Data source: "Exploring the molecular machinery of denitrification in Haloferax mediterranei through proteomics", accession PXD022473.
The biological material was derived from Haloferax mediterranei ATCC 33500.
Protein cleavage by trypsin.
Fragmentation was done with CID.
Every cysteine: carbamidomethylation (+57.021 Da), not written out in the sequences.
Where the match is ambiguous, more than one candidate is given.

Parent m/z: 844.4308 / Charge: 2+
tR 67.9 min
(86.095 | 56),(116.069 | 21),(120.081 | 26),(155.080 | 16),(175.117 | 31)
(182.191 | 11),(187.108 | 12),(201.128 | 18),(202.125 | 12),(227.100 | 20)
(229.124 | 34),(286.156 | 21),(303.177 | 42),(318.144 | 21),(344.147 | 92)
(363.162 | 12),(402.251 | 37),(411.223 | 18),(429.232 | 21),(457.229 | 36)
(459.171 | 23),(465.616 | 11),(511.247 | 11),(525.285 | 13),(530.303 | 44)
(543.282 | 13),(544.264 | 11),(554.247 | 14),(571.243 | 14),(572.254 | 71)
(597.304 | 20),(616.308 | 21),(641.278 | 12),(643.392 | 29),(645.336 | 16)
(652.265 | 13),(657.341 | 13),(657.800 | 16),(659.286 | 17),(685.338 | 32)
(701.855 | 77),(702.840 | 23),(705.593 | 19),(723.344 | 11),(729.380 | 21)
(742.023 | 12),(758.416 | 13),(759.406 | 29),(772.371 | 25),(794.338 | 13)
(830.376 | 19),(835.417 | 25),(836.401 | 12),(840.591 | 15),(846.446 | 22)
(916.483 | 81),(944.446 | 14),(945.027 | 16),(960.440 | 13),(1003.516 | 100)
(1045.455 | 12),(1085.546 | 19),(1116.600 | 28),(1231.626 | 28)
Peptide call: LDDLDLSASDLQVQR, high, 99%
Formula: C70H118N20O28; Mass error: +2.7 ppm; Bonds covered: 11 of 14; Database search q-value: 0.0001; Neutral mass: 1686.847 Da; Stretches of unproven order: L1-D3, A8-S9
Assigned peaks: 86.095 -> imm. L/I, 175.117 -> y1, 303.177 -> y2, 344.147 -> b3, 402.251 -> y3, 429.232 -> a4, 457.229 -> b4, 459.171 -> DDLD internal, 530.303 -> y4, 544.264 -> a5, 554.247 -> b5-H2O, 572.254 -> b5, 616.308 -> y11++, 643.392 -> y5, 657.341 -> a6, 685.338 -> b6, 758.416 -> y6, 772.371 -> b7, 835.417 -> prec-H2O++, 916.483 -> y8, 1003.516 -> y9, 1045.455 -> b10, 1116.600 -> y10, 1231.626 -> y11